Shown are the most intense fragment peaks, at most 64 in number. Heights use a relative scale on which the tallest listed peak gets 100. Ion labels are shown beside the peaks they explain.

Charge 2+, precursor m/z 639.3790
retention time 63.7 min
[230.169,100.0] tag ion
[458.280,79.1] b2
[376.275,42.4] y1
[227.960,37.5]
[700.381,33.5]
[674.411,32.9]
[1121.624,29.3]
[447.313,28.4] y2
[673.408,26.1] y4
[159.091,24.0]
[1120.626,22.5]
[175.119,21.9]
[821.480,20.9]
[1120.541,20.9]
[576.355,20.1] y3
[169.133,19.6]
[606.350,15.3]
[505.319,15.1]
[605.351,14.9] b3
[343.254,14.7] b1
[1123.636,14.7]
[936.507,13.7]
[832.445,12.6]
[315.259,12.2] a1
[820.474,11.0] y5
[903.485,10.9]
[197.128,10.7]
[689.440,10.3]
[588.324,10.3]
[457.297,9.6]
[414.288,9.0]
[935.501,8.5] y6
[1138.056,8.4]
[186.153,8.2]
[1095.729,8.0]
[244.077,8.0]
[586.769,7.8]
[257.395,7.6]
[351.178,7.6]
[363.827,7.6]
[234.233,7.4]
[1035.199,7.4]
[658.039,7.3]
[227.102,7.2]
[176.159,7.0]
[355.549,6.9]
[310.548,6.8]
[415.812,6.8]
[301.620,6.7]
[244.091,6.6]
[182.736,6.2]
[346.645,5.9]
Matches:
1) [+229.1629]-LDFPEAK[+229.1629], probability 99%
Mods: a TMT 6/10/11-plex tag on the N-terminus and a TMT 6/10/11-plex tag on K7; Calculated mass: 1276.7433 Da; Precursor error: +0.1 ppm; Intensity explained: 40%; Order not shown by the fragments: none

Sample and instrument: In terms of species, the sample is from Drosophila melanogaster. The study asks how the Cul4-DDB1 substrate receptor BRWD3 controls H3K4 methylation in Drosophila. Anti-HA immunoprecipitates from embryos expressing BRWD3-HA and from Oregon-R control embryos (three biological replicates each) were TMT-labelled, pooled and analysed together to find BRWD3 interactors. Digest: trypsin. Fragment spectra were generated by HCD and measured on Orbitrap Fusion.